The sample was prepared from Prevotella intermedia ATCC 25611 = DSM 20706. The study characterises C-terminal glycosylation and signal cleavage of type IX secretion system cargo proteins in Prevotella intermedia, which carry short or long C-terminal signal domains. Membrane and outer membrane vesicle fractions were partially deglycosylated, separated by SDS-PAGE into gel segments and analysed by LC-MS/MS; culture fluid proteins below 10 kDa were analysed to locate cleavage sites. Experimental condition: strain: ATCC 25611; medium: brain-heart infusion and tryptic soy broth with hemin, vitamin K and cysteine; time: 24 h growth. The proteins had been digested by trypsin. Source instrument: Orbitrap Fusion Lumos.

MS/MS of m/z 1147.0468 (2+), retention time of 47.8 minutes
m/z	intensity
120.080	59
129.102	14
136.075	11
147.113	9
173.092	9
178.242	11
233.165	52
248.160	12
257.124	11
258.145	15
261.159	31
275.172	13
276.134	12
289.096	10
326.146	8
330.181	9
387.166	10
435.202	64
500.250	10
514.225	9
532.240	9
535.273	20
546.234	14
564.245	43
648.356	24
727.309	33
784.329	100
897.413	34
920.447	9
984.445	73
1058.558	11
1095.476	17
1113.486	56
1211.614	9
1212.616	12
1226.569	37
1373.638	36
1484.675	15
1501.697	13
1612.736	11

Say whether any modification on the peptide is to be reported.
Yes, it has carbamidomethylation on C18.

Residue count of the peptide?
20 residues long.

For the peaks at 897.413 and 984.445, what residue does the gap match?
Difference 87.032, in line with serine (S) (residue mass 87.032).

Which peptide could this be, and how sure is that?
- FLSTGGTQQFIESLGYEC[Carbamidomethyl]QK (99%)

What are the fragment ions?
784.33,y6
984.45,y8
435.20,y3
120.08,imm. F
1113.49,y9
233.17,a2
564.25,y4
1226.57,y10
1373.64,y11
897.41,y7
727.31,y5
261.16,b2
1095.48,y9-18
1484.68,y12-17
258.15,y2-17
129.10,y1-18
546.23,y4-18
1501.70,y12
275.17,y2
276.13,internal QF
136.08,imm. Y
257.12,internal QQ
1612.74,y13-17
289.10,internal C[Carbamidomethyl]Q
147.11,y1
330.18,b3-18
920.45,b9

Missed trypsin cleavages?
Zero missed sites.

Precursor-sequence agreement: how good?
Theoretical m/z = 1147.0439, thus error = +2.5 ppm.

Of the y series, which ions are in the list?
y1, y2, y3, y4, y5, y6, y7, y8, y9, y10, y11 and y12.